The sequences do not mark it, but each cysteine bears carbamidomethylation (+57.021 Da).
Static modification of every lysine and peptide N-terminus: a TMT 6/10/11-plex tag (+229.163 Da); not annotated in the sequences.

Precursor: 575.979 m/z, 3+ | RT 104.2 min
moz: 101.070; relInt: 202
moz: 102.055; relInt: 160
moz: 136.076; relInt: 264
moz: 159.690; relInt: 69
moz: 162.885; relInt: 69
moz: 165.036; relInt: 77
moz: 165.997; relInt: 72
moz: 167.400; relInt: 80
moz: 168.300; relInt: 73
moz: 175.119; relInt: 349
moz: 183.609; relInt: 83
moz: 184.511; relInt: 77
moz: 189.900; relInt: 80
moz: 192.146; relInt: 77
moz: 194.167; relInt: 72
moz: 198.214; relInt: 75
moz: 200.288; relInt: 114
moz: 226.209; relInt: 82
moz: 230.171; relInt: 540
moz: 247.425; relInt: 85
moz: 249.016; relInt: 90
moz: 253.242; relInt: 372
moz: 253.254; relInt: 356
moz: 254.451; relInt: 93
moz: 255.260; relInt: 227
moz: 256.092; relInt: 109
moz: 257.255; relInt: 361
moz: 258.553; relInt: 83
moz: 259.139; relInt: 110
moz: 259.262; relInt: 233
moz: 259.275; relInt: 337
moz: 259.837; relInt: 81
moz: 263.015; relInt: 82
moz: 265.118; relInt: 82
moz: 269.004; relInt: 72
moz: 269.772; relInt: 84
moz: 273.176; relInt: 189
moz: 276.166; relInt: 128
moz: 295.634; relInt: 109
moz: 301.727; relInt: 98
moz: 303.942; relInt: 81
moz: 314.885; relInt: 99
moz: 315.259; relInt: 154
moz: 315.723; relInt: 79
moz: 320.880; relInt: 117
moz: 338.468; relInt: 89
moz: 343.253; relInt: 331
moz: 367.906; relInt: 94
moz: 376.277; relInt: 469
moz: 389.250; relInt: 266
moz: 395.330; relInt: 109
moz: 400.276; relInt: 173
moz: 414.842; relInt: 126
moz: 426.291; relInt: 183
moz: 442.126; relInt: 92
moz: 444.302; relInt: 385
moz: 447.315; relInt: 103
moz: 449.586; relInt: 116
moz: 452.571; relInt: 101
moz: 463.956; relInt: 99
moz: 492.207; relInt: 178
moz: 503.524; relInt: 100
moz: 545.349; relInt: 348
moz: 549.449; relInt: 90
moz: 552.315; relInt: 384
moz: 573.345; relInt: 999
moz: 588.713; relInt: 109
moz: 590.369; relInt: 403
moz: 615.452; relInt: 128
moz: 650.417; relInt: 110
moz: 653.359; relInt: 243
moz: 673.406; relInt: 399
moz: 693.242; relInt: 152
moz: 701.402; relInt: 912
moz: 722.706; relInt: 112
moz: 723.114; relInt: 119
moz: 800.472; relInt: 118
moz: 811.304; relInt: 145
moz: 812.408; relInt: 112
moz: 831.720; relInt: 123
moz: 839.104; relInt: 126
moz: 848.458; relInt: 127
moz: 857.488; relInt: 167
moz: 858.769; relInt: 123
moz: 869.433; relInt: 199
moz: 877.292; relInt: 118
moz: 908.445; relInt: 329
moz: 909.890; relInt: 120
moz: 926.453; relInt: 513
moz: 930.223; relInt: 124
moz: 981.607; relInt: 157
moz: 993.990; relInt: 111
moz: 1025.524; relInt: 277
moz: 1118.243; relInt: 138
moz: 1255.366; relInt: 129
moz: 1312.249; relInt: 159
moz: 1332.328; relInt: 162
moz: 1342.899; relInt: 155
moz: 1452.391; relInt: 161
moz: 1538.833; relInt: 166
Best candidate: ITEQVGSETYITR (confident)
Share of listed intensity explained: 44%; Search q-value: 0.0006; Precursor neutral mass: 1724.915 Da
Assignments: b_3 573.345 | b_4 701.402 | cleaved tag 230.171 | y_8 926.453 | a_4 673.406 | b_2 444.302 | y_4 552.315 | y_1 175.119 | a_3 545.349 | b_1 343.253 | y_8-H2O 908.445 | y_9 1025.524 | y_3 389.250 | imm(Y) 136.076 | y_5 653.359 | imm(Q) 101.070 | y_7 869.433 | b_2-H2O 426.291 | b_6 857.488 | imm(E) 102.055 | a_1 315.259 | y_2 276.166 | b_5 800.472 | y_2-NH3 259.139

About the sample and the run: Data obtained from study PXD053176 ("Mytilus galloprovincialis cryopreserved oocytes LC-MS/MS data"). The sample was taken from Mytilus galloprovincialis. Experimental condition: material: oocytes; multiplexed conditions: seawater control, DMSO 1.5 M, ethylene glycol 1.5 M, each cryoprotectant with flash freezing or monitored slow freezing; fraction: 2. Digestion: trypsin. MS used: LTQ Orbitrap Elite.